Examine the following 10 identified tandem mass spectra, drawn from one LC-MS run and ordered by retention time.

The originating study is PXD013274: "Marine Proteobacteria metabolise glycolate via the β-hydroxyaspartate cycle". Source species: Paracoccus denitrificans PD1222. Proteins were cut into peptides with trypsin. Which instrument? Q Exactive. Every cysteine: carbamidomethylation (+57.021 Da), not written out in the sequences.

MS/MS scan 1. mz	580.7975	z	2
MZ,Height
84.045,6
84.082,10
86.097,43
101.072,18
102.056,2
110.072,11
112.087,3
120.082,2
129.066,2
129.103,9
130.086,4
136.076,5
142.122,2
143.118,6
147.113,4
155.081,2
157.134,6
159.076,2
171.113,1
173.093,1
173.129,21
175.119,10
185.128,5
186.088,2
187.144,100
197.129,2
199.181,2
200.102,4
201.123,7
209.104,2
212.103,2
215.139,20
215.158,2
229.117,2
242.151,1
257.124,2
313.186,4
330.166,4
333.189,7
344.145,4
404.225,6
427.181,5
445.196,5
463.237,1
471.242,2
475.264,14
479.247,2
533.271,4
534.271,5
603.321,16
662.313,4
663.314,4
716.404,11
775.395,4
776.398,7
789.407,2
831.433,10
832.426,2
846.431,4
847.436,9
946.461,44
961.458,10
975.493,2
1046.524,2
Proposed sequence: TIDDLQAASAR, 0.99
PTMs: none | Bonds covered: 8 of 10 | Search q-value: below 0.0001 | Order taken from the database: T1-I2, S9-A10
Fragment assignments: 84.045 is imm Q-NH3; 86.097 is imm L/I; 101.072 is imm Q; 112.087 is imm R-NH3; 159.076 is int. AS; 175.119 is y1; 187.144 is a2; 197.129 is b2-H2O; 200.102 is int. QA; 201.123 is int. ID-CO; 215.139 is b2; 229.117 is int. ID; 242.151 is int. LQ; 313.186 is int. LQA; 330.166 is b3; 333.189 is y3; 344.145 is int. IDD; 404.225 is y4; 427.181 is b4-H2O; 445.196 is b4; 475.264 is y5; 603.321 is y6; 716.404 is y7; 831.433 is y8; 946.461 is y9

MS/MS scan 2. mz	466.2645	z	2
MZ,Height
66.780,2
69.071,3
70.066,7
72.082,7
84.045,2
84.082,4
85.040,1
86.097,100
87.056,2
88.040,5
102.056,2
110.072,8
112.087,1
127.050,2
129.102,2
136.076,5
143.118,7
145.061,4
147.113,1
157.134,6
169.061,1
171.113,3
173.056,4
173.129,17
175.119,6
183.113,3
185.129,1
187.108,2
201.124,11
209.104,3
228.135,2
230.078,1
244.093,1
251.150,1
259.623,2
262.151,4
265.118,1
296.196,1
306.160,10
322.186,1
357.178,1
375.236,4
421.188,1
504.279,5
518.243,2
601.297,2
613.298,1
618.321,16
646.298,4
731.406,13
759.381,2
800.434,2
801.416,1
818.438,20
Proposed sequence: ISLNEISR, 0.99
PTMs: none | Bonds covered: 7 of 7 | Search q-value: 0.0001 | Order taken from the database: none
Fragment assignments: 84.045 is imm E-H2O; 86.097 is imm L/I; 87.056 is imm N; 102.056 is imm E; 112.087 is imm R-NH3; 173.129 is a2; 175.119 is y1; 183.113 is b2-H2O; 201.124 is b2; 228.135 is int. LN; 244.093 is int. NE; 262.151 is y2; 296.196 is b3-H2O; 357.178 is int. LNE; 375.236 is y3; 504.279 is y4; 601.297 is y5-NH3; 618.321 is y5; 731.406 is y6; 800.434 is y7-H2O; 801.416 is y7-NH3; 818.438 is y7
Apparently also in the isolation window: DGGSIAHLGAPDMR [z=3] - 173.056 is b2; 230.078 is b3; 306.160 is y2; 421.188 is y3; 518.243 is y4; 646.298 is y6; 759.381 is y7

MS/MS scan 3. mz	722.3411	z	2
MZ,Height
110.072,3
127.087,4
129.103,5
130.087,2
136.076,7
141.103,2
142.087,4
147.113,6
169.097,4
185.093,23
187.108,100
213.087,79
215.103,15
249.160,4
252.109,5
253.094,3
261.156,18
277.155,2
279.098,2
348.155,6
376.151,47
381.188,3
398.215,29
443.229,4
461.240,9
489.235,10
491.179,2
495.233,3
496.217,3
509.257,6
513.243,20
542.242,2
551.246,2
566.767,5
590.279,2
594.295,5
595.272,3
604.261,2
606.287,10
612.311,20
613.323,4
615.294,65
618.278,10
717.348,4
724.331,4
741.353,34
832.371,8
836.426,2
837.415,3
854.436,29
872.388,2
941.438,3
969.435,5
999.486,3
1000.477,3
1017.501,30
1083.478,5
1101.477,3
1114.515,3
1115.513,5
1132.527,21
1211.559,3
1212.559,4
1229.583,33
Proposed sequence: DVPDYLEVDHNK, 0.99
PTMs: none | Bonds covered: 10 of 11 | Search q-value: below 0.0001 | Order taken from the database: D1-V2
Fragment assignments: 110.072 is imm H; 129.103 is y1-H2O; 130.087 is y1-NH3; 136.076 is imm Y; 147.113 is y1; 185.093 is int. PD-CO; 187.108 is a2; 213.087 is int. PD; 215.103 is b2; 249.160 is int. YL-CO; 252.109 is int. HN; 253.094 is int. DH; 261.156 is y2; 277.155 is int. YL; 279.098 is int. DY; 376.151 is int. PDY; 381.188 is y3-NH3; 398.215 is y3; 489.235 is int. PDYL; 495.233 is y4-H2O; 496.217 is y4-NH3; 509.257 is y8++; 513.243 is y4; 566.767 is y9++; 594.295 is y5-H2O; 606.287 is y10-H2O++; 612.311 is y5; 615.294 is y10++; 618.278 is int. PDYLE; 717.348 is int. PDYLEV; 724.331 is y6-NH3; 741.353 is y6; 832.371 is b7; 836.426 is y7-H2O; 837.415 is y7-NH3; 854.436 is y7; 999.486 is y8-H2O; 1000.477 is y8-NH3; 1017.501 is y8; 1114.515 is y9-H2O; 1132.527 is y9; 1212.559 is y10-NH3; 1229.583 is y10

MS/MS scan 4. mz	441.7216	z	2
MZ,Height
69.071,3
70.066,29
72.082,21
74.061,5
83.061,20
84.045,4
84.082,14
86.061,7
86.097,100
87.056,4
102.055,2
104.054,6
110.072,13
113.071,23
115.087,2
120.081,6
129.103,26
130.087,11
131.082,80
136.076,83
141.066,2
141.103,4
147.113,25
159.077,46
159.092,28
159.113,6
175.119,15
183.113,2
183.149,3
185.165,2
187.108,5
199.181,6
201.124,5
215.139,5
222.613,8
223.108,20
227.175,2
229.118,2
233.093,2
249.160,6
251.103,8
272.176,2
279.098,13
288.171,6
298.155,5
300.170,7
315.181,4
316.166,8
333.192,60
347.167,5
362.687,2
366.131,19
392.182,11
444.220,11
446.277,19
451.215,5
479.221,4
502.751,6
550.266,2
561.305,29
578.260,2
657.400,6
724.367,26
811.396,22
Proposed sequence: ASYDIWK, 0.99
PTMs: none | Bonds covered: 6 of 6 | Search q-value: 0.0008 | Order taken from the database: none
Fragment assignments: 84.082 is imm K-NH3; 86.097 is imm L/I; 129.103 is y1-H2O; 130.087 is y1-NH3; 131.082 is a2; 136.076 is imm Y; 141.066 is b2-H2O; 147.113 is y1; 159.077 is b2; 159.092 is imm W; 201.124 is int. DI-CO; 223.108 is int. SY-CO; 229.118 is int. DI; 233.093 is int. SY-H2O; 251.103 is int. SY; 272.176 is int. IW-CO; 279.098 is int. YD; 300.170 is int. IW; 315.181 is y2-H2O; 316.166 is y2-NH3; 333.192 is y2; 362.687 is y5++; 366.131 is int. SYD; 392.182 is int. YDI; 446.277 is y3; 561.305 is y4; 578.260 is int. YDIW; 724.367 is y5; 811.396 is y6

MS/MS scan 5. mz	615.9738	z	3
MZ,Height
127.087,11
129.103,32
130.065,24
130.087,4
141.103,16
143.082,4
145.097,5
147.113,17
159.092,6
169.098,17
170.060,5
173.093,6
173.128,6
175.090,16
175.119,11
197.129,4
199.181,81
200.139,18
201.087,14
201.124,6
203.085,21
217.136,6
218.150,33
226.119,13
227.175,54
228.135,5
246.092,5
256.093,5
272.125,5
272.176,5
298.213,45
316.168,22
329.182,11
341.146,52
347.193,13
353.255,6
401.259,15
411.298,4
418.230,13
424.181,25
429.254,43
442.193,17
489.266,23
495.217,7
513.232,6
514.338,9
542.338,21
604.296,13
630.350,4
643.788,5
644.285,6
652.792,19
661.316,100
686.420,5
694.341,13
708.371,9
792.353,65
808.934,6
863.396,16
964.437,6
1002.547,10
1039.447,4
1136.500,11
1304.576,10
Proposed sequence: LLAMIPAGDTAMGDAAEAK, 0.99
PTMs: none | Bonds covered: 15 of 18 | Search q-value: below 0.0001 | Order taken from the database: P6-A7, G8-D9
Fragment assignments: 129.103 is y1-H2O; 130.087 is y1-NH3; 141.103 is int. PA-CO; 143.082 is int. AA; 145.097 is int. TA-CO; 147.113 is y1; 169.098 is int. PA; 173.093 is int. TA; 175.090 is int. AM-CO; 199.181 is a2; 200.139 is y2-H2O; 201.087 is int. AE; 201.124 is y2-NH3; 203.085 is int. AM; 218.150 is y2; 226.119 is int. PAG; 227.175 is b2; 272.125 is int. AAE; 298.213 is b3; 316.168 is int. LAM; 329.182 is y3-H2O; 341.146 is int. PAGD; 347.193 is y3; 401.259 is a4; 418.230 is y4; 429.254 is b4; 442.193 is int. PAGDT; 489.266 is y5; 513.232 is int. PAGDTA; 542.338 is b5; 604.296 is y6; 643.788 is y14-H2O++; 644.285 is y7-NH3; 652.792 is y14++; 661.316 is y7; 792.353 is y8; 863.396 is y9; 964.437 is y10; 1136.500 is y12; 1304.576 is y14

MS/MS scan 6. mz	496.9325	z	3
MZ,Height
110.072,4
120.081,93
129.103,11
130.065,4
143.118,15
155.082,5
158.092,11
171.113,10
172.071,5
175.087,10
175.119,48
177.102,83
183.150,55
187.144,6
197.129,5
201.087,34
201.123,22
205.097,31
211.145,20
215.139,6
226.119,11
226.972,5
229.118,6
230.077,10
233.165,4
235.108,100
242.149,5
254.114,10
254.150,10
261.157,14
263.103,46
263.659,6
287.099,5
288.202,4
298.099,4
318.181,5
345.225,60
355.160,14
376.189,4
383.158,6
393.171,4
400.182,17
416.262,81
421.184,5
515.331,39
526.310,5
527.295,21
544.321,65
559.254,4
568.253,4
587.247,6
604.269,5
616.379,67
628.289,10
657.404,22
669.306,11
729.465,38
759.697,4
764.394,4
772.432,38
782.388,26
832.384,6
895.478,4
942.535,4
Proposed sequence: GFLDNGLDIQAGIR, 0.99
PTMs: none | Bonds covered: 11 of 13 | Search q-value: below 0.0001 | Order taken from the database: G1-F2, D4-N5
Fragment assignments: 120.081 is imm F; 143.118 is int. GL-CO; 158.092 is y1-NH3; 171.113 is int. GL; 172.071 is int. NG; 175.119 is y1; 177.102 is a2; 201.123 is int. LD-CO; 205.097 is b2; 229.118 is int. LD; 230.077 is int. DN; 242.149 is int. IQ; 287.099 is int. DNG; 288.202 is y2; 318.181 is b3; 345.225 is y3; 400.182 is int. LDNG; 416.262 is y4; 527.295 is y5-NH3; 544.321 is y5; 587.247 is b6-NH3; 604.269 is b6; 657.404 is y6; 772.432 is y7; 832.384 is b8; 942.535 is y9
Apparently also in the isolation window: DFLTGIGLR [z=2] - 263.103 is b2; 376.189 is b3; 515.331 is y5; 616.379 is y6; 729.465 is y7

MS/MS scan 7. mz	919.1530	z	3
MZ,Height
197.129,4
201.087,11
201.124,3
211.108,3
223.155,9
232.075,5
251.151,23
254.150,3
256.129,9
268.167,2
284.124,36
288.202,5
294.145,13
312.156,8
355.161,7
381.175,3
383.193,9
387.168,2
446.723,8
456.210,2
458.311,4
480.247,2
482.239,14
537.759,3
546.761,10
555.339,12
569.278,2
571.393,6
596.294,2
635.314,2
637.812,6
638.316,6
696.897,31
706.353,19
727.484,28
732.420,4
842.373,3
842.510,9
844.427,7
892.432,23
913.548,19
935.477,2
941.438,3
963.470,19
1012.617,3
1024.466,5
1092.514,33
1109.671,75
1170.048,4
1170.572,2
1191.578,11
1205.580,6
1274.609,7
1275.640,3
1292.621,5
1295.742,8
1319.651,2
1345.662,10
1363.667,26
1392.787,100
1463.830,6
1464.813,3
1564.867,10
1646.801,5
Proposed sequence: HLPEGTAWAEVTAPGEPVADGVLAVLR, 0.99
PTMs: none | Bonds covered: 18 of 26 | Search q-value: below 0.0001 | Order taken from the database: H1-L2, P3-T6, G15-E16, G21-V22, A24-V25, L26-R27
Fragment assignments: 197.129 is int. PV; 201.087 is int. AE; 201.124 is int. VT; 223.155 is a2; 251.151 is b2; 268.167 is int. PVA; 284.124 is int. PEG; 288.202 is y2; 355.161 is int. APGE; 381.175 is int. PGEP; 383.193 is int. GEPV; 387.168 is int. WAE; 446.723 is b8++; 456.210 is int. PEGTA; 458.311 is y4; 480.247 is int. PGEPV; 482.239 is b9++; 537.759 is b10-H2O++; 546.761 is b10++; 555.339 is y11++; 571.393 is y5; 596.294 is b11++; 635.314 is b6; 637.812 is b12-H2O++; 638.316 is b12-H2O++ M+1; 696.897 is y14++; 706.353 is b7; 727.484 is y7; 732.420 is y15++; 842.510 is y8; 892.432 is b8; 913.548 is y9; 935.477 is a9; 963.470 is b9; 1012.617 is y10; 1092.514 is b10; 1109.671 is y11; 1191.578 is b11; 1274.609 is b12-H2O; 1292.621 is b12; 1295.742 is y13; 1345.662 is b13-H2O; 1363.667 is b13; 1392.787 is y14; 1463.830 is y15; 1564.867 is y16

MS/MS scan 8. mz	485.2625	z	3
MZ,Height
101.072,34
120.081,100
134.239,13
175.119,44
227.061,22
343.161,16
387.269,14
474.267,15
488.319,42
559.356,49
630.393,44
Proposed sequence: STLM[Oxidation]DFLAATVLR, 0.90
PTMs: oxidation on M4 | Bonds covered: 5 of 12 | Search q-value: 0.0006 | Order taken from the database: S1-L7, V11-L12
Fragment assignments: 120.081 is imm F; 175.119 is y1; 387.269 is y3; 488.319 is y4; 559.356 is y5; 630.393 is y6

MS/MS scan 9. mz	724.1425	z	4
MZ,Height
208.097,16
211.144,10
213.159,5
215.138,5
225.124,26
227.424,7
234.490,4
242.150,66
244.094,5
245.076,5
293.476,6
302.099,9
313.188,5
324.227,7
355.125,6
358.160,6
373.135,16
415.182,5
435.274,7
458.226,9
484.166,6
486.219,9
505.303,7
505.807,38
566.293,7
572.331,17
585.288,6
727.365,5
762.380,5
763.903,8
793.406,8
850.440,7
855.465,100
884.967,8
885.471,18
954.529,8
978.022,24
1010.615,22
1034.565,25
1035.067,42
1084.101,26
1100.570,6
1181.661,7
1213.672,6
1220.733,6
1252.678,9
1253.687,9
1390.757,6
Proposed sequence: LQAGDEIVLSVLEHHANIVPWHFLR, 0.99
PTMs: none | Bonds covered: 14 of 24 | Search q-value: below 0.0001 | Order taken from the database: G4-I7, S10-V11, L12-E13, N17-I18, P20-W21, F23-R25
Fragment assignments: 213.159 is int. IV; 225.124 is b2-NH3; 242.150 is b2; 244.094 is int. AGD; 245.076 is int. DE; 302.099 is int. GDE; 313.188 is b3; 358.160 is int. DEI; 373.135 is int. AGDE; 415.182 is int. GDEI; 435.274 is y3; 572.331 is y4; 727.365 is b7; 763.903 is y12++; 855.465 is y6; 884.967 is y14++; 954.529 is y7; 978.022 is y16++; 1034.565 is y17++; 1035.067 is y17++ M+1; 1084.101 is y18++; 1181.661 is y9; 1252.678 is y10; 1253.687 is y21-H2O++; 1390.757 is y24++

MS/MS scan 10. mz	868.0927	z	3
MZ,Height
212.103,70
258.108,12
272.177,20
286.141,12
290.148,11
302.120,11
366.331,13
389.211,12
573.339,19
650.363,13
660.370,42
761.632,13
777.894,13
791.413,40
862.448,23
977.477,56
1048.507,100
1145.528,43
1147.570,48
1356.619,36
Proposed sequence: WITPNTGPYDPNVVADAMSALVDR, 0.90
PTMs: none | Bonds covered: 11 of 23 | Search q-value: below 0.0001 | Order taken from the database: W1-D10, P11-N12, A20-L21, D23-R24
Fragment assignments: 212.103 is int. PN; 258.108 is int. ADA; 272.177 is a2; 286.141 is int. VAD; 290.148 is y2; 389.211 is y3; 573.339 is y5; 660.370 is y6; 777.894 is y15-H2O++; 791.413 is y7; 862.448 is y8; 977.477 is y9; 1048.507 is y10; 1145.528 is b10; 1147.570 is y11; 1356.619 is b12